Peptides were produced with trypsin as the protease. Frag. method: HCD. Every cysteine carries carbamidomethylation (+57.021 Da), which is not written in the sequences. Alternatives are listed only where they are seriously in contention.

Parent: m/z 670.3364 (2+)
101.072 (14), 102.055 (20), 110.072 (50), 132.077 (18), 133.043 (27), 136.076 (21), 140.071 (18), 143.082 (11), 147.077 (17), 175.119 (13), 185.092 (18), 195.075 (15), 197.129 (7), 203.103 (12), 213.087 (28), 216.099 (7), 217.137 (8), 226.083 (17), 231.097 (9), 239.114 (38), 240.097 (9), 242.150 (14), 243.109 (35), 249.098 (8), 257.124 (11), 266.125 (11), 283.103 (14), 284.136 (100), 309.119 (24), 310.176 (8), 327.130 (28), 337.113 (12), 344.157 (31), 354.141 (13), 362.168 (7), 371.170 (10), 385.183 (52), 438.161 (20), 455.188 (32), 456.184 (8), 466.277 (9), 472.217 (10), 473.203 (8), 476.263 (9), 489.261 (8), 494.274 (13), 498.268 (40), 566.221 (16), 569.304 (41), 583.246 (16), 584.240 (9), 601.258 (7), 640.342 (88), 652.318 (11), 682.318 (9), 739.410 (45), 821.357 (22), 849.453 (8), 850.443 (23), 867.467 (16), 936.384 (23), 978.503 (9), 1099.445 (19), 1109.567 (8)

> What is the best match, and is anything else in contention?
{"ETNQQVAALTHQ": "almost certain, 99%"}

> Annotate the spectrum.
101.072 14 imm Q
102.055 20 a1
110.072 50 imm H
132.077 18 none
133.043 27 none
136.076 21 none
140.071 18 none
143.082 11 int AA
147.077 17 y1
175.119 13 none
185.092 18 none
195.075 15 none
197.129 7 none
203.103 12 a2
213.087 28 b2-H2O
216.099 7 int TN
217.137 8 none
226.083 17 none
231.097 9 b2
239.114 38 int TH
240.097 9 none
242.150 14 int VAA
243.109 35 int NQ
249.098 8 none
257.124 11 int QQ
266.125 11 y2-H2O
283.103 14 none
284.136 100 y2
309.119 24 none
310.176 8 none
327.130 28 b3-H2O
337.113 12 none
344.157 31 int TNQ
354.141 13 none
362.168 7 none
371.170 10 int NQQ
385.183 52 y3
438.161 20 none
455.188 32 b4-H2O
456.184 8 none
466.277 9 none
472.217 10 int TNQQ
473.203 8 b4
476.263 9 none
489.261 8 y9-H2O^2
494.274 13 none
498.268 40 y4
566.221 16 none
569.304 41 y5
583.246 16 b5-H2O
584.240 9 none
601.258 7 b5
640.342 88 y6
652.318 11 none
682.318 9 b6-H2O
739.410 45 y7
821.357 22 none
849.453 8 y8-H2O
850.443 23 y8-NH3
867.467 16 y8
936.384 23 none
978.503 9 y9-NH3
1099.445 19 none
1109.567 8 y10

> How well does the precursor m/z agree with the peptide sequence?
A theoretical m/z of 670.3337 puts the error at +4.1 ppm.

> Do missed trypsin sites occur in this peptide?
Zero missed sites.

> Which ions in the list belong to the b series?
b2, b4 and b5.